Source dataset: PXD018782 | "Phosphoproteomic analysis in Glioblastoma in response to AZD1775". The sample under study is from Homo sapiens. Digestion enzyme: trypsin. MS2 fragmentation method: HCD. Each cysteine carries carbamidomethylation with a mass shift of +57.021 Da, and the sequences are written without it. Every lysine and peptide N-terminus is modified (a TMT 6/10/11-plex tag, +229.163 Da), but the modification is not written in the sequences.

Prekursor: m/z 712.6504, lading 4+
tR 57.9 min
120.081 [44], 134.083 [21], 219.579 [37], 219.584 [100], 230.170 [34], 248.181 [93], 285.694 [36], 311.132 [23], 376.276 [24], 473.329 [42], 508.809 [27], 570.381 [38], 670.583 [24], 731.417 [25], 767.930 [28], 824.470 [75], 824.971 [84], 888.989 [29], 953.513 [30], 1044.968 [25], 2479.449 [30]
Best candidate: TDVNKIEEFLEEVLCPPK - 0.90
Mods: only the fixed ones
Formula: C120[13C]12H214N25[15N]3O38S
Precursor error: +0.6 ppm
Share of listed intensity explained: 56%
Bond coverage: 8 of 17
Measured neutral mass: 2846.572 Da
Fragment assignments: 376.276 [y1], 473.329 [y2], 570.381 [y3], 285.694 [y3^2+], 508.809 [b5^2+], 767.930 [b9^2+], 824.470 [b10^2+], 888.989 [b11^2+], 953.513 [b12^2+], 120.081 [immonium F], 230.170 [tag ion], 824.971 [b10^2+ M+1]